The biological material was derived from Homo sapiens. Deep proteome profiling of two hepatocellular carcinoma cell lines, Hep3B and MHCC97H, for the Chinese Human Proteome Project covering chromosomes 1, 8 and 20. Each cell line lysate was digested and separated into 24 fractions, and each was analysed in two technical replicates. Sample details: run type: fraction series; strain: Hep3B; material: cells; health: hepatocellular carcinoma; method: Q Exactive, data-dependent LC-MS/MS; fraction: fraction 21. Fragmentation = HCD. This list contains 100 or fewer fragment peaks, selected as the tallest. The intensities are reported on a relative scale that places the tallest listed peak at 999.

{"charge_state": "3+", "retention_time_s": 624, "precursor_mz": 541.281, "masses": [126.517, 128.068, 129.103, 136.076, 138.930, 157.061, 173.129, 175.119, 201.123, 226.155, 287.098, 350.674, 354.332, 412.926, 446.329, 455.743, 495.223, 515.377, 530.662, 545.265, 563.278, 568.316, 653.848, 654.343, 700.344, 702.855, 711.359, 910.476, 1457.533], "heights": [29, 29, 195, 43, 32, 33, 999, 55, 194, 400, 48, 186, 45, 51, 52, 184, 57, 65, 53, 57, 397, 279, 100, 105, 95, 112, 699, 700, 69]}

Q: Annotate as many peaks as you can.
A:
173.13,a2+
910.48,y8+
711.36,y13++
226.16,int. PK
563.28,y5+
568.32,y10++
201.12,b2+
350.67,y6++
455.74,y8++
702.86,y13-NH3++
653.85,y12++
700.34,y6+
545.27,y5-H2O+
175.12,y1+
287.10,int. DGN

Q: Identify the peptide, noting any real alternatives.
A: SLDGNPKPIHGTTER
Confidence in the match: secure

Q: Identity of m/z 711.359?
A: The ion observed at m/z 711.359 is y13++. It represents the last 13 residues (DGNPKPIHGTTER), charge 2+.

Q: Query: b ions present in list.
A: b2.